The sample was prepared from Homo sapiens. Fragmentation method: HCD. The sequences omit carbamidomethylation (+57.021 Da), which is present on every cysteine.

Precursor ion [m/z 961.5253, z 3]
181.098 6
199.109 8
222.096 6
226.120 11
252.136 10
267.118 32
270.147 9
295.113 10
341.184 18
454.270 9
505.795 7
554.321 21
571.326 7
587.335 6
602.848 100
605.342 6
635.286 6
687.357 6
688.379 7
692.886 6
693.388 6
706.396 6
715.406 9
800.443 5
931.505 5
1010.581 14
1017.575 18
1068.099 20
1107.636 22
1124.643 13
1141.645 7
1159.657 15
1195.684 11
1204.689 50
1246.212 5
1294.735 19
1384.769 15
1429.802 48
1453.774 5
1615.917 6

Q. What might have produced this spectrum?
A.
1. MYPTAAITPIAHSVPQPPPLLQQQQR (99%)

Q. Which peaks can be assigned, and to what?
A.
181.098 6 PT-H2O internal
199.109 8 PT internal
222.096 6 ?
226.120 11 PQ internal
252.136 10 PTA-H2O internal
267.118 32 a2
270.147 9 PTA internal
295.113 10 b2
341.184 18 PTAA internal
454.270 9 PTAAI internal
505.795 7 y8(2+)
554.321 21 y9(2+)
571.326 7 ?
587.335 6 ?
602.848 100 y10(2+)
605.342 6 PIAHSV internal
635.286 6 b6
687.357 6 y5
688.379 7 ?
692.886 6 ?
693.388 6 ?
706.396 6 ?
715.406 9 y12(2+)
800.443 5 y6
931.505 5 ?
1010.581 14 y8
1017.575 18 y18(2+)
1068.099 20 y19(2+)
1107.636 22 y9
1124.643 13 y20(2+)
1141.645 7 ?
1159.657 15 ?
1195.684 11 y22(2+)
1204.689 50 y10
1246.212 5 y23(2+)
1294.735 19 y24(2+)
1384.769 15 ?
1429.802 48 y12
1453.774 5 b14
1615.917 6 y14

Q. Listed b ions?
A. b2, b6 and b14.

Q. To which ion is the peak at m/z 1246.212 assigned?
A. What appears at m/z 1246.212 is y23(2+), namely the last 23 residues (TAAITPIAHSVPQPPPLLQQQQR), charge 2+.